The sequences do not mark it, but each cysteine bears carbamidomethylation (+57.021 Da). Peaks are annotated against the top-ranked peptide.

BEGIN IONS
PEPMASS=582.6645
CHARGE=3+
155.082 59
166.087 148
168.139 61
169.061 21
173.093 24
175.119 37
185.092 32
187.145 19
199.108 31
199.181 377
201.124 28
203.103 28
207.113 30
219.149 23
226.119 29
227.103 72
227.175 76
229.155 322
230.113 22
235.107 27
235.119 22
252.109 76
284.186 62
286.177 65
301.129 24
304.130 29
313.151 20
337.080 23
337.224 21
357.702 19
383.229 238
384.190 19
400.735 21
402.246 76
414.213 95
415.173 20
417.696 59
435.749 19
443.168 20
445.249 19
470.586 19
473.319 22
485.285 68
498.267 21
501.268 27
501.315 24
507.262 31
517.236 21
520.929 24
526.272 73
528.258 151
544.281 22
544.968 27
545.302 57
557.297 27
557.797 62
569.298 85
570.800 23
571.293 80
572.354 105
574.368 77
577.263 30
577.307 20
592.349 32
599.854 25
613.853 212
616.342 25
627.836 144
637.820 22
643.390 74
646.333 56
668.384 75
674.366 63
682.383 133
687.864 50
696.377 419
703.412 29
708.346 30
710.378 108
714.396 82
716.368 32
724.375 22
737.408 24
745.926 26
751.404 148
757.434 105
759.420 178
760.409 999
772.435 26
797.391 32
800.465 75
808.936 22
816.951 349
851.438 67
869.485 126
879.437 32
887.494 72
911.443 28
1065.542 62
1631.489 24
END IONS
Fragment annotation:
  760.409 y15++
  696.377 y14++
  199.181 a2
  816.951 y16++
  229.155 y2
  383.229 y4
  613.853 b12++
  759.420 b15++
  751.404 y15-H2O++
  682.383 b13++
  227.175 b2
  286.177 y3
  1065.542 y11
  155.082 int(PG)
  687.864 y14-NH3++
  544.968 y16+++
  235.119 int(HP)
  337.224 b3-H2O
Plausible peptides:
1. IIQGLRSGGTSRHPGPL: 99%
Mods: none | Chemical formula: C75H128N26O22 | Intensity explained: 50% | Bonds covered: 8 of 16 | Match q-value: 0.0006 | Observed mass: 1744.972 Da | Stretches of unproven order: G4-R6, S7-R12, P16-L17

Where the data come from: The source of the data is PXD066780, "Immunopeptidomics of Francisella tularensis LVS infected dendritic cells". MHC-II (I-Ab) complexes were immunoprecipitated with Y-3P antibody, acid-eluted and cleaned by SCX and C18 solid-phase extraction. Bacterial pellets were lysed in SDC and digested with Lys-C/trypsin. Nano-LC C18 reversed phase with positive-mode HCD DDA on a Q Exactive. Prep note: protease digestion skipped. Data acquired on Q Exactive.